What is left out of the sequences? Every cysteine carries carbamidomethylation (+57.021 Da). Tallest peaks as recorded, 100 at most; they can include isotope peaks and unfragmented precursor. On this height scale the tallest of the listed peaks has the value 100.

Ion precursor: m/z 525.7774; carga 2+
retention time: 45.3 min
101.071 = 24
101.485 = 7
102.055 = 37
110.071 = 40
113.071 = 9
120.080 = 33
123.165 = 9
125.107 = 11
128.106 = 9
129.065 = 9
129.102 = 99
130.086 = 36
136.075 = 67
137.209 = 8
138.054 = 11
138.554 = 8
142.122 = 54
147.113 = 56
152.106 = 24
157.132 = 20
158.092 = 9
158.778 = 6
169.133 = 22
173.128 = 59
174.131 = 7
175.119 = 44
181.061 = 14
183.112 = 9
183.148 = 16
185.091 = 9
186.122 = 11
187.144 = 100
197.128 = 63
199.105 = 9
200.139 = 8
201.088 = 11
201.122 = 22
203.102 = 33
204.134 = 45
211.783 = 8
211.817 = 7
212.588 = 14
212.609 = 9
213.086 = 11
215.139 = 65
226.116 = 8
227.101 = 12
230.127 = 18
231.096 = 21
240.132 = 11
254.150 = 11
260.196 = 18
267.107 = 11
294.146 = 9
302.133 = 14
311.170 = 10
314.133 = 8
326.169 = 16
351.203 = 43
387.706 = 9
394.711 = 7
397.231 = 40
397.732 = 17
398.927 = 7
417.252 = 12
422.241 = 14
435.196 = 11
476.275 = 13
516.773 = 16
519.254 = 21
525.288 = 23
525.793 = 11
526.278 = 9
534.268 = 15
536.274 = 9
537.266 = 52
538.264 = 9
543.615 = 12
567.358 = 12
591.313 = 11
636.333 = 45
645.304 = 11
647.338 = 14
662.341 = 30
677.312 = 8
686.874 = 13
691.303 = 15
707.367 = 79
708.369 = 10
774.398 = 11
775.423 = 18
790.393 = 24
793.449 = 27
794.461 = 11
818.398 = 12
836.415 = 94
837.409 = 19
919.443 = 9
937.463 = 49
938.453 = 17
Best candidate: LTEAVS[+27.9949]AFGK
Confidence: good, 90%
Theoretical neutral mass: 1049.5393 Da | Cleavages seen: 9 of 9 | Neutral mass: 1049.540 Da
Peak identities: 102.055 [E immonium], 120.080 [F immonium], 129.102 [y1-H2O], 130.086 [y1-NH3], 147.113 [y1], 186.122 [y2-H2O], 187.144 [a2], 197.128 [b2-H2O], 204.134 [y2], 215.139 [b2], 302.133 [internal TEA], 326.169 [b3-H2O], 351.203 [y3], 422.241 [y4], 516.773 [precursor-H2O^2], 519.254 [y5-H2O], 537.266 [y5], 538.264 [y5+i], 636.333 [y6], 707.367 [y7], 708.369 [y7+i], 818.398 [y8-H2O], 836.415 [y8], 837.409 [y8+i], 919.443 [y9-H2O], 937.463 [y9], 938.453 [y9+i]

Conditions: Species listed for the study: Mus musculus and Rattus norvegicus. The proteins were cleaved with trypsin.